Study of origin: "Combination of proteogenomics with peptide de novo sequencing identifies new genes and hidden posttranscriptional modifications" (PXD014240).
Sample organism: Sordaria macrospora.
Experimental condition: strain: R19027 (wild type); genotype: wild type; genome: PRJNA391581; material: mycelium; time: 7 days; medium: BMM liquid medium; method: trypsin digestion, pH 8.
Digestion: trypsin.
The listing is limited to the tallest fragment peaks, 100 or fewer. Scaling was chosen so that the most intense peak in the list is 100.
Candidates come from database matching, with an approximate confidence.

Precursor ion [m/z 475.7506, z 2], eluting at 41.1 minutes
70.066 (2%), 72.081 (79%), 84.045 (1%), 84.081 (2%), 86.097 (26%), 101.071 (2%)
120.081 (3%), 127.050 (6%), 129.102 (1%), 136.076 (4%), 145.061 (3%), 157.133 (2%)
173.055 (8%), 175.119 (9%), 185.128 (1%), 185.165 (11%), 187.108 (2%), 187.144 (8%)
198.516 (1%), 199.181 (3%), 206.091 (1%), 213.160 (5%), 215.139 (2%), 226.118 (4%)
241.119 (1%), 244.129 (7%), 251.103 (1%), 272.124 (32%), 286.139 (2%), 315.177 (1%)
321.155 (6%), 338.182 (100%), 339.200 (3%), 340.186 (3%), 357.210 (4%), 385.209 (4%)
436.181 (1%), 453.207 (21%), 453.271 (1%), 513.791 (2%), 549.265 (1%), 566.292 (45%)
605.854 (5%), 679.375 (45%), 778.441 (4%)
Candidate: GDVLLDYR
How sure: 99%
Other possibilities: -
Modified residues: none
Molecular formula: C42H67N11O14
Share of listed intensity explained: 87%
Bonds covered: 6 of 7
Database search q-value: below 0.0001
Protein's organism: Sordaria macrospora
Observed mass: 949.487 Da
Identified fragments:
72.081: immonium V
86.097: immonium L/I
136.076: immonium Y
145.061: a2
173.055: b2
175.119: y1
185.165: VL-CO internal
213.160: VL internal
244.129: a3
272.124: b3
321.155: y2-NH3
338.182: y2
357.210: a4
385.209: b4
436.181: y3-NH3
453.207: y3
549.265: y4-NH3
566.292: y4
679.375: y5
778.441: y6